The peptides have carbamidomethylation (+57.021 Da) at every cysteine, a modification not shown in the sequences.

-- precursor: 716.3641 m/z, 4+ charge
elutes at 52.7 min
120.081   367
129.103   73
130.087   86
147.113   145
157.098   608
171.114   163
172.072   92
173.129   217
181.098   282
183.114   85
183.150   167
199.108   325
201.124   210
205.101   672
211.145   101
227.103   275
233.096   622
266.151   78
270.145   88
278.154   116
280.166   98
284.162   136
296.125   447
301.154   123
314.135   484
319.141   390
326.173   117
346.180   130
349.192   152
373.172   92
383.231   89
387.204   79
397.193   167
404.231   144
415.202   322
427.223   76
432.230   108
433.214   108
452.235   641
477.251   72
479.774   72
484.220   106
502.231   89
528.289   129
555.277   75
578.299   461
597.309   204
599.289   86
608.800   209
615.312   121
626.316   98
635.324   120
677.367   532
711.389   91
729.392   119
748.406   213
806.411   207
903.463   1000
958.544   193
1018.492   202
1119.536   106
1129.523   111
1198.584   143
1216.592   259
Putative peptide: TMISLSIGDPTVFGNLPTDPEVTQAMK
Est. probability: 99%
Chemical formula: C125H204N30O42S2
Mass error: +2.9 ppm
Explained intensity: 77%
Observed mass: 2861.427 Da
Order not shown by the fragments: T1-M2, L5-L16
Annotated peaks:
- y1, 147.113
- y2, 278.154
- y3, 349.192
- y4, 477.251
- y5, 578.299
- y6, 677.367
- y7, 806.411
- y8, 903.463
- y8^2+, 452.235
- y9, 1018.492
- y10, 1119.536
- y11, 1216.592
- y11^2+, 608.800
- b2, 233.096
- b3, 346.180
- b4, 433.214
- y1-18, 129.103
- y1-17, 130.087
- y11-18, 1198.584
- b4-18, 415.202
- b5-18, 528.289
- a2, 205.101
- int IG, 171.114
- int GN, 172.072
- int IS-28, 173.129
- int PT-18, 181.098
- int IS-18, 183.114
- int LP-28, 183.150
- int PT, 199.108
- int IS, 201.124
- int LP, 211.145
- int PE, 227.103
- int DPT-18, 296.125
- int TQA, 301.154
- int DPT, 314.135
- int FGN, 319.141
- int PEV, 326.173
- int SIGD, 373.172
- int LPTD, 427.223
- int PEVTQ, 555.277
- int PEVTQA, 626.316
- Imm-F, 120.081

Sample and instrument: Origin (species): Homo sapiens. The protein sample was treated with trypsin for digestion. Method used for fragmentation: HCD.